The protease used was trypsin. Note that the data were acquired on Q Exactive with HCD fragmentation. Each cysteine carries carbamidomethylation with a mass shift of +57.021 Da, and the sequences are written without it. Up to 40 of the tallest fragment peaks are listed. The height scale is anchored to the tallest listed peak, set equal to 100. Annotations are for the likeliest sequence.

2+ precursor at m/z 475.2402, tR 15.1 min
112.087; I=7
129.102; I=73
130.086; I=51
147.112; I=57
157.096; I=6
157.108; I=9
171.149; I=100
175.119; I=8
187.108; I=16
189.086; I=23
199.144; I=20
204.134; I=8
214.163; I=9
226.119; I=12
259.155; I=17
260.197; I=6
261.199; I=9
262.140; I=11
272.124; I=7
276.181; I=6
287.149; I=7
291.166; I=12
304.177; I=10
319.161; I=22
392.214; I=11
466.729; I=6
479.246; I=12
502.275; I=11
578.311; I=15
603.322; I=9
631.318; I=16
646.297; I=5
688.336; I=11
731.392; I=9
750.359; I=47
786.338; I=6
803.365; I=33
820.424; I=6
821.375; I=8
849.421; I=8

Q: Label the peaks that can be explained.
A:
129.102 y1-H2O
147.112 y1
130.086 y1-NH3
803.365 b7
319.161 y3
631.318 b5
502.275 b4
262.140 y2
688.336 b6
304.177 b2
603.322 a5
287.149 b2-NH3
112.087 immonium R-NH3
466.729 p-NH3^2
276.181 a2
786.338 b7-NH3
646.297 y6

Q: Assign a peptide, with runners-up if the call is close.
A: {"RFPTEGDK": "secure, 99%"}

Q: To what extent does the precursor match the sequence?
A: Since the calculated m/z is 475.2405, the error works out to -0.7 ppm.